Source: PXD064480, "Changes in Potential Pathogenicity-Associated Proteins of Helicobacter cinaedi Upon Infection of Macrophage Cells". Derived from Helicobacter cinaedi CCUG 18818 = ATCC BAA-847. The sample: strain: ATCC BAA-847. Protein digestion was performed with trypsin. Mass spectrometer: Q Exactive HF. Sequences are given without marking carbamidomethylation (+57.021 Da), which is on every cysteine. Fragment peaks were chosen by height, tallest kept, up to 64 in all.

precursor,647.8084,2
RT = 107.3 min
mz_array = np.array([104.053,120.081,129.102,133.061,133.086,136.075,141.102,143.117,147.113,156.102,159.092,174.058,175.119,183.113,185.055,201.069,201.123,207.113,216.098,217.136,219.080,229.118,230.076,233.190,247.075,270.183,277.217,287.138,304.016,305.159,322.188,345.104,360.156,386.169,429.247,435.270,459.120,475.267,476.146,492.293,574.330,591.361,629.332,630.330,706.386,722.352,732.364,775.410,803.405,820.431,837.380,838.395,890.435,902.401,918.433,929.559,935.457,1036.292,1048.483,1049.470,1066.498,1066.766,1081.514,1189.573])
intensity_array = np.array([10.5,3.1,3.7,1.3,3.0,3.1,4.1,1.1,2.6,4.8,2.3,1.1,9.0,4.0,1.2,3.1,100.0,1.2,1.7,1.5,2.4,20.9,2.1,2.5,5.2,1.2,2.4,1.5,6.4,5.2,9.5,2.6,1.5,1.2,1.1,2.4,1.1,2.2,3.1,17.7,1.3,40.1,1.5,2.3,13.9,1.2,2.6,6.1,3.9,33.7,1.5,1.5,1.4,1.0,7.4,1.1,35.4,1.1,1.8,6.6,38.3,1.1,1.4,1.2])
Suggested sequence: DIMDNDVGIFR - firm
PTMs: none | Calculated monoisotopic mass: 1293.6023 Da | Mass error: -0.1 ppm | Explained intensity: 83% | Cleavages seen: 9 of 10 | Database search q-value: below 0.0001
Annotated peaks: 175.119 y1, 322.188 y2, 435.270 y3, 492.293 y4, 591.361 y5, 706.386 y6, 820.431 y7, 935.457 y8, 1066.498 y9, 229.118 b2, 360.156 b3, 305.159 y2-NH3, 475.267 y4-NH3, 574.330 y5-NH3, 803.405 y7-NH3, 918.433 y8-NH3, 1048.483 y9-H2O, 1049.470 y9-NH3, 201.123 a2, 219.080 int MD-CO, 230.076 int DN, 247.075 int MD, 270.183 int VGI, 345.104 int DND, 386.169 int NDVG, 476.146 int MDND, 104.053 imm. M, 120.081 imm. F